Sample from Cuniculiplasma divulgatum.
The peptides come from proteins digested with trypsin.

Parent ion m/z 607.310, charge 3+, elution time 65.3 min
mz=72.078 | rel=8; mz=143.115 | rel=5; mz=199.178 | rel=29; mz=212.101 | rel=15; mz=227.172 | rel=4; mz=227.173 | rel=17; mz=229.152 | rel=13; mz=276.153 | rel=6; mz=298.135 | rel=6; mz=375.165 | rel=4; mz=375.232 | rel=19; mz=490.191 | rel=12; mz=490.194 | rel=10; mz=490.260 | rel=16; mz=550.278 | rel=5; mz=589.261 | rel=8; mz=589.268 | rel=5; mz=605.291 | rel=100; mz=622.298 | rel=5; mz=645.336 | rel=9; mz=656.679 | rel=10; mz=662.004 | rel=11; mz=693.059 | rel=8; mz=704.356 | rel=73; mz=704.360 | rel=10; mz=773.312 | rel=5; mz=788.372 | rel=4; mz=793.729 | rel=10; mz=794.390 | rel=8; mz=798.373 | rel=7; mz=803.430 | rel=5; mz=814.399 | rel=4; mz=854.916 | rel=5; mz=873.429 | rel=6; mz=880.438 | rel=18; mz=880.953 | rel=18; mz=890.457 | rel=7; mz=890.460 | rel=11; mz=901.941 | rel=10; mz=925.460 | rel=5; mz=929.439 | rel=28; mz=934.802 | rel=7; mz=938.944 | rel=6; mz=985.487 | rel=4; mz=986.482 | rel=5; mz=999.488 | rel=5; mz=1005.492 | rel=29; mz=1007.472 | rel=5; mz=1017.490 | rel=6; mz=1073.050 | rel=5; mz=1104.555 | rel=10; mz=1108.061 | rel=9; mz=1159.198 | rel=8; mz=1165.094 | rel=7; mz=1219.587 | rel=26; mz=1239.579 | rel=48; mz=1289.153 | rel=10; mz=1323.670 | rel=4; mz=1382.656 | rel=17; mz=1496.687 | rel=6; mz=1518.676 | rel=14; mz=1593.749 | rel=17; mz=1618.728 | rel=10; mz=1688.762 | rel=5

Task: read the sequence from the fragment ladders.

The neutral mass calculated from the precursor m/z 607.310 and charge 3+ is 1818.908 Da.

y-ion series, C-terminus onward, starting at 19.018 (water plus a proton):
y ion 375.232: +356.214 = a gap (residues unknown)
y ion 490.260: +115.028 = D
y ion 605.291: +115.031 = D
y ion 704.356: +99.065 = V
y ion 803.430: +99.074 = V
y ion 890.457: +87.027 = S
y ion 1005.492: +115.035 = D
y ion 1104.555: +99.063 = V
y ion 1219.587: +115.032 = D
y ion 1382.656: +163.069 = Y
y ion 1496.687: +114.031 = N
y ion 1593.749: +97.062 = P
Final y -> MH+: 226.17 = a mass that would fit L/I + L/I

Series: b; read from: N-terminus; start: a proton (1.007):
b2 227.173: +226.166 = a mass that would fit L/I + L/I
b ion 1017.490: +790.317 = a gap (residues unknown)

These steps get as far as <gap 226.166>PNYDVDSVVDD<gap 356.214>, leaving the gaps open.

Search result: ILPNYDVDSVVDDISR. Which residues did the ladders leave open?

- IL: calculated 226.168, observed 226.166
- ISR: calculated 356.217, observed 356.214
Peptide mass: 1818.900 Da (calculated).

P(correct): 0.99
Explained peaks:
y5: 605.291
y6: 704.356
y9: 1005.492
a2: 199.178
y11: 1219.587
y3: 375.232
y14: 1593.749
b2: 227.173
y12: 1382.656
y4: 490.260
int(PN): 212.101
y10: 1104.555
int(PNYD): 490.194
int(PNYDV): 589.261
y8: 890.457
y8-NH3: 873.429
y13: 1496.687
b9: 1017.490
b9-H2O: 999.488
y7: 803.430
y14-H2O^2: 788.372
int(PNY): 375.165